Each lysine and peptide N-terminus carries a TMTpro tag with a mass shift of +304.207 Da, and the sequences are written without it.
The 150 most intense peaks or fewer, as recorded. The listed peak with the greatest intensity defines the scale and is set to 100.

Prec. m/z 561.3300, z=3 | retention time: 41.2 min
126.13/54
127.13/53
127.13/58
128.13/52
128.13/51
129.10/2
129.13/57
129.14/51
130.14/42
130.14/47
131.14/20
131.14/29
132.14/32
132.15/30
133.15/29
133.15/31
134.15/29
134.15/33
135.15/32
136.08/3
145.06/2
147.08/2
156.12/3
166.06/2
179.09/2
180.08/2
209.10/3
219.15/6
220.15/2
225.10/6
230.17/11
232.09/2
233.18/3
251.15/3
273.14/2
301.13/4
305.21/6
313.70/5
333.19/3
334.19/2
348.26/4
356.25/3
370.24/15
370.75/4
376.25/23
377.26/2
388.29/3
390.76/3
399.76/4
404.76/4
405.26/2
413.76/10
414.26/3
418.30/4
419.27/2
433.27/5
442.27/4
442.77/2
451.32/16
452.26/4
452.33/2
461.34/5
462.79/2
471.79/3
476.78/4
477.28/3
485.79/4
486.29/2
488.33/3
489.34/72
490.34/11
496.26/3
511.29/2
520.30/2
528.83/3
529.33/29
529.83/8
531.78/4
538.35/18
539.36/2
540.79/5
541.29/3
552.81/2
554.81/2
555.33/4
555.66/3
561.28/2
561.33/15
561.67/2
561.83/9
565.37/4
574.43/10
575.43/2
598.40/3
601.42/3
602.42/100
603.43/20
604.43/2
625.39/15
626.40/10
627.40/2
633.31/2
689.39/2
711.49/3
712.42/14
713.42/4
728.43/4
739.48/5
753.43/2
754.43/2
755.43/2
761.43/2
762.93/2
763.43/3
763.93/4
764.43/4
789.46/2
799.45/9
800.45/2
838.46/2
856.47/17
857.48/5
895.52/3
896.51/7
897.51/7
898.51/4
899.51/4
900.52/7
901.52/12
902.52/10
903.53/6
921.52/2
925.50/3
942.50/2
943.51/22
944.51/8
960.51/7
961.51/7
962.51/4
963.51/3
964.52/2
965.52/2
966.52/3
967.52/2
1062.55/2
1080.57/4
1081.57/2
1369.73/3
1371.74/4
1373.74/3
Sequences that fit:
- ALLHSGSSSSK	0.99
Modifications: only the fixed ones | Monoisotopic mass: 1680.9656 Da | Mass error: +1.5 ppm | Bonds covered: 10 of 10 | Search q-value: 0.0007 | Measured neutral mass: 1680.968 Da | Order not fixed by the main ion series: none
Labelled peaks:
- 602.42: b3
- 489.34: b2
- 127.13: reporter ion
- 129.13: reporter ion
- 126.13: reporter ion
- 127.13: reporter ion
- 128.13: reporter ion
- 129.14: reporter ion
- 128.13: reporter ion
- 130.14: reporter ion
- 130.14: reporter ion
- 134.15: reporter ion
- 132.14: reporter ion
- 135.15: reporter ion
- 133.15: reporter ion
- 132.15: reporter ion
- 131.14: reporter ion
- 134.15: reporter ion
- 133.15: reporter ion
- 376.25: b1
- 943.51: y7
- 131.14: reporter ion
- 603.43: b3 iso1
- 538.35: y2
- 856.47: y6
- 451.32: y1
- 625.39: y3
- 370.24: b4++
- 712.42: y4
- 490.34: b2 iso1
- 413.76: b5++
- 574.43: a3
- 799.45: y5
- 944.51: y7 iso1
- 225.10: HS internal
- 305.21: whole tag
- 433.27: b6-H2O++
- 540.79: y8++
- 739.48: b4
- 857.48: y6 iso1
- 461.34: a2
- 404.76: b5-H2O++
- 442.27: b6++
- 348.26: a1
- 476.78: b7-H2O++
- 1080.57: y8
- 485.79: b7++
- 555.33: prec-H2O+++
- 370.75: b4++ iso1
- 713.42: y4 iso1
- 531.78: y8-H2O++
- 711.49: a4
- 925.50: y7-H2O
- 251.15: LH internal
- 414.26: b5++ iso1
- 541.29: y8++ iso1
- 555.66: prec-H2O+++ iso1
- 477.28: b7-H2O++ iso1
- 442.77: b6++ iso1
- 604.43: b3 iso2
- 800.45: y5 iso1
- 452.33: y1 iso1
- 1062.55: y8-H2O
- 539.36: y2 iso1
- 232.09: SGS internal
- 405.26: b5-H2O++ iso1
- 1081.57: y8 iso1
- 838.46: y6-H2O
- 520.30: b8-H2O++
- 145.06: SG internal
- 377.26: b1 iso1
- 575.43: a3 iso1
- 486.29: b7++ iso1

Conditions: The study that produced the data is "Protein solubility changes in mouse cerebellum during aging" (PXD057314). The biological source of the sample is Mus musculus. Experimental condition: run type: fraction series; material: cerebellum; fraction: 20. The digesting enzyme was trypsin. Run on Orbitrap Exploris 480, fragmented with HCD.